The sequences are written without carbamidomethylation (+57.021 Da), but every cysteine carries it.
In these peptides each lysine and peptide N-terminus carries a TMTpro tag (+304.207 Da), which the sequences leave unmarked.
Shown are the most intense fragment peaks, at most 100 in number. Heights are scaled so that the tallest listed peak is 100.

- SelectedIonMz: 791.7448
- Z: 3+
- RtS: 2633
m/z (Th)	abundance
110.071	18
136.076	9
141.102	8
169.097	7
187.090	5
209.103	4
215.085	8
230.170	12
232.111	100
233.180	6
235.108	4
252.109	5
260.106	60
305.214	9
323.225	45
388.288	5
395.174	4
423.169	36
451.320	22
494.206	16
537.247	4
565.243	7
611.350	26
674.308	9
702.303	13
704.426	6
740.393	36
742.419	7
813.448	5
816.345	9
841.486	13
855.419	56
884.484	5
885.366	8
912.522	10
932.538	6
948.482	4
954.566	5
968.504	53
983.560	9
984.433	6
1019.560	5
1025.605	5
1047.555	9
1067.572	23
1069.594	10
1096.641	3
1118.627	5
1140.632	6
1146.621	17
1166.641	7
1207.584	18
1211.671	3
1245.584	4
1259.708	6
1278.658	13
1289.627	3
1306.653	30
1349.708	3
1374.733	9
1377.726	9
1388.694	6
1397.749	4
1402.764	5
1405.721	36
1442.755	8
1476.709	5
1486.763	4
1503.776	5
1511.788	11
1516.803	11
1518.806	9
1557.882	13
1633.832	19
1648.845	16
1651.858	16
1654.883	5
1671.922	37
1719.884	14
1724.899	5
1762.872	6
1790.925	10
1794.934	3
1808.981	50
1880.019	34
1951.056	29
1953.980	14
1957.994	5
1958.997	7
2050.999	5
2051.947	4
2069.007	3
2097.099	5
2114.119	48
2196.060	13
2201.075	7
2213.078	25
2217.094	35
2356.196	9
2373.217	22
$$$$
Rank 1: CVYAAHNSVVIDECK (prob. 0.99)
Molecular formula: C90[13C]14H167N23[15N]4O31S2
Calculated mass: 2372.2114 Da
Error: +0.5 ppm
Matched intensity: 31%
Backbone bonds with an ion: 7 of 14
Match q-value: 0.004
Termini: one end was not made by the enzyme
Peak identities: 110.071: H immonium | 136.076: Y immonium | 305.214: whole tag | 451.320: y(1) | 611.350: y(2) | 740.393: y(3) | 855.419: y(4) | 968.504: y(5) | 1067.572: y(6) | 1166.641: y(7) | 1207.584: b(8) | 1278.658: a(9) | 1289.627: b(9)-NH3 | 1306.653: b(9) | 1349.708: y(9)-H2O | 1377.726: a(10) | 1388.694: b(10)-NH3 | 1405.721: b(10) | 1486.763: y(10)-H2O | 1518.806: b(11) | 1633.832: b(12) | 1762.872: b(13) | 2373.217: prec

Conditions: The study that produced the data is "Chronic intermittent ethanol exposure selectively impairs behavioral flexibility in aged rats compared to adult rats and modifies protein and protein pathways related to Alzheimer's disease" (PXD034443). In terms of species, the sample is from Rattus norvegicus. Conditions of this sample: material: hippocampus; time: young adult (8 weeks old at start); tmt mix: ethanol gavage and water gavage rats; fraction: 24. Protein digestion was performed with trypsin. Acquisition instrument: Q Exactive HF.